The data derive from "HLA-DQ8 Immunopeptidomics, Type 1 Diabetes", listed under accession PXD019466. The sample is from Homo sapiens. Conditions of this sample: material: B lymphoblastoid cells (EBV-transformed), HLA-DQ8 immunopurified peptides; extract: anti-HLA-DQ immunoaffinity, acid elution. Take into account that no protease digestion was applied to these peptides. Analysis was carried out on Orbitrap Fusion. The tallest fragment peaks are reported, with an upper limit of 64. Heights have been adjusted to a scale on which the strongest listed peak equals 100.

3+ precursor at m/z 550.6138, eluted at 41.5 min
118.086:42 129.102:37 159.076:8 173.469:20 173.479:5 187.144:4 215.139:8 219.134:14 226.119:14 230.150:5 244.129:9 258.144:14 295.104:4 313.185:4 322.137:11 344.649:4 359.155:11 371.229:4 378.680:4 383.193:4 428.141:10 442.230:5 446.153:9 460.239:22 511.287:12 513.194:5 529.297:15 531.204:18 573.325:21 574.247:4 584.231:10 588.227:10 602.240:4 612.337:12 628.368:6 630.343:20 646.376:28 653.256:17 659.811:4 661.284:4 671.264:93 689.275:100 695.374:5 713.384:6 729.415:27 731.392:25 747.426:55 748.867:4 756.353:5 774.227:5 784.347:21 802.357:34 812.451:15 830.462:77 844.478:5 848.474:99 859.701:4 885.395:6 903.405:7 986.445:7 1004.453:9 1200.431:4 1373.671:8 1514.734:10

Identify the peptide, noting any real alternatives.
DKDGDGTITTKELGTV - 99%

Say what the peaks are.
118.086 [y1], 219.134 [y2], 646.376 [y6], 747.426 [y7], 848.474 [y8], 244.129 [b2], 359.155 [b3], 531.204 [b5], 588.227 [b6], 689.275 [b7], 802.357 [b8], 903.405 [b9], 1004.453 [b10], 258.144 [y3-H2O], 371.229 [y4-H2O], 628.368 [y6-H2O], 729.415 [y7-H2O], 830.462 [y8-H2O], 226.119 [b2-H2O], 513.194 [b5-H2O], 671.264 [b7-H2O], 784.347 [b8-H2O], 885.395 [b9-H2O], 986.445 [b10-H2O], 1514.734 [b15-H2O], 159.076 [internal GT], 187.144 [internal TI-CO], 215.139 [internal TI], 230.150 [internal TK], 460.239 [internal TTKE]

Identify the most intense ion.
At m/z 689.275: b7, corresponding to the first 7 residues (DKDGDGT), charge 1+.